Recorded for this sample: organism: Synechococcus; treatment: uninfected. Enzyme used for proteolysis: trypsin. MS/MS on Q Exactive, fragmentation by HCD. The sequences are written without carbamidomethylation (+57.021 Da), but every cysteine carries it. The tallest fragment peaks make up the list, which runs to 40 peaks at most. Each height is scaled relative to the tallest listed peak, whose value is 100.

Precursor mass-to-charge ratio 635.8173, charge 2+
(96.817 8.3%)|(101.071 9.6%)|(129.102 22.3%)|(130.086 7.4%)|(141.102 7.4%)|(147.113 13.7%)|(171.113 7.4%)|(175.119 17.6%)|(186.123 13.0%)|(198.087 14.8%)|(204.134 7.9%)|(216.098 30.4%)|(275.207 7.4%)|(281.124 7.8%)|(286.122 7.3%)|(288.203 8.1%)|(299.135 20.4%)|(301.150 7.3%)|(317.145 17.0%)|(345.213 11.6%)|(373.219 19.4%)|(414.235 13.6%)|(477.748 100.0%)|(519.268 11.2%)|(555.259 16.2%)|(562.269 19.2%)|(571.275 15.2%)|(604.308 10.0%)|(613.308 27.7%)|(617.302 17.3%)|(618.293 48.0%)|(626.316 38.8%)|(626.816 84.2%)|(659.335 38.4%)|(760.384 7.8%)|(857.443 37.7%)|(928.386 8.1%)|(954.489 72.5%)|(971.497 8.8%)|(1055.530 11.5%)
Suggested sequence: QSTPPTPGQTEK (prob. 99%)
Modified residues: none | Monoisotopic mass: 1269.6201 Da | Explained intensity: 59% | Cleavages seen: 6 of 11 | Order not shown by the fragments: Q1-S2, P7-E11
Fragment matches:
(96.817 8.3%) (unassigned)|(101.071 9.6%) (a1+)|(129.102 22.3%) (y1-H2O+)|(130.086 7.4%) (y1-NH3+)|(141.102 7.4%) (unassigned)|(147.113 13.7%) (y1+)|(171.113 7.4%) (unassigned)|(175.119 17.6%) (unassigned)|(186.123 13.0%) (unassigned)|(198.087 14.8%) (b2-H2O+)|(204.134 7.9%) (unassigned)|(216.098 30.4%) (b2+)|(275.207 7.4%) (unassigned)|(281.124 7.8%) (unassigned)|(286.122 7.3%) (unassigned)|(288.203 8.1%) (unassigned)|(299.135 20.4%) (b3-H2O+)|(301.150 7.3%) (unassigned)|(317.145 17.0%) (b3+)|(345.213 11.6%) (unassigned)|(373.219 19.4%) (unassigned)|(414.235 13.6%) (unassigned)|(477.748 100.0%) (y9++)|(519.268 11.2%) (y10-H2O++)|(555.259 16.2%) (unassigned)|(562.269 19.2%) (unassigned)|(571.275 15.2%) (unassigned)|(604.308 10.0%) (unassigned)|(613.308 27.7%) (unassigned)|(617.302 17.3%) (unassigned)|(618.293 48.0%) (unassigned)|(626.316 38.8%) (unassigned)|(626.816 84.2%) (p-H2O++)|(659.335 38.4%) (y6+)|(760.384 7.8%) (y7+)|(857.443 37.7%) (y8+)|(928.386 8.1%) (unassigned)|(954.489 72.5%) (y9+)|(971.497 8.8%) (unassigned)|(1055.530 11.5%) (y10+)